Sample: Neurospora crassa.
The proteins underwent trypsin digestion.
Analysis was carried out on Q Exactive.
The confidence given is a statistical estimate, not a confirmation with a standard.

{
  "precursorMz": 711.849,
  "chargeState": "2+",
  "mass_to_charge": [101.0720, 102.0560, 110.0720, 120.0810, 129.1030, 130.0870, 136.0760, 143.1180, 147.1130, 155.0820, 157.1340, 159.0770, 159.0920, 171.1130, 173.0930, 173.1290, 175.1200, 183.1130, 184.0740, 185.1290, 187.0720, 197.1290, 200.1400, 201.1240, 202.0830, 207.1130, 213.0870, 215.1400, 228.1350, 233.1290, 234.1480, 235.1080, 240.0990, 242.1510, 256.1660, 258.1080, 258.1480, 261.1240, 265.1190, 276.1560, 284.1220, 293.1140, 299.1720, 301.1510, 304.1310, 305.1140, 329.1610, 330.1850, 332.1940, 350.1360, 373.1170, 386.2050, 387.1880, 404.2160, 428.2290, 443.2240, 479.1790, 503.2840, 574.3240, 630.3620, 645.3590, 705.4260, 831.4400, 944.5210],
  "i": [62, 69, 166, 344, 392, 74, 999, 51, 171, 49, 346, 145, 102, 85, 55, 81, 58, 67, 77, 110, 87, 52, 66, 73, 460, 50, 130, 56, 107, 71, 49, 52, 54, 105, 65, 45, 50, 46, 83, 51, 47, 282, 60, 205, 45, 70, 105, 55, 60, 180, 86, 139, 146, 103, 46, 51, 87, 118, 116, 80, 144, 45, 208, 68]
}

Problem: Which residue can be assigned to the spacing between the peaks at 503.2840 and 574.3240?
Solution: The spacing of 71.0400 matches alanine (A), whose residue mass is 71.0371.

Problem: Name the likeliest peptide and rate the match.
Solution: DAYEIWAAVQEK [0.99]

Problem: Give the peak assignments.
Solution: 101.0720 (imm. Q) | 102.0560 (imm. E) | 129.1030 (y1-H2O) | 130.0870 (y1-NH3) | 136.0760 (imm. Y) | 147.1130 (y1) | 159.0770 (a2) | 159.0920 (imm. W) | 187.0720 (b2) | 242.1510 (internal AAV) | 258.1480 (y2-H2O) | 276.1560 (y2) | 299.1720 (internal AVQ) | 329.1610 (internal WAA) | 350.1360 (b3) | 386.2050 (y3-H2O) | 387.1880 (y3-NH3) | 404.2160 (y3) | 428.2290 (internal WAAV) | 479.1790 (b4) | 503.2840 (y4) | 574.3240 (y5) | 645.3590 (y6) | 831.4400 (y7) | 944.5210 (y8)

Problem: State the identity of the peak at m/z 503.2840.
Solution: Peak at m/z 503.2840, assigned y4: the last 4 residues (VQEK), charge 1+.

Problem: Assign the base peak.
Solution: That's imm. Y at m/z 136.0760, in other words the immonium ion of tyrosine.

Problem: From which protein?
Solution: 3-oxoacyl-(Acyl-carrier-protein) reductase (NCU04592, Q1K625), residues 266 to 277.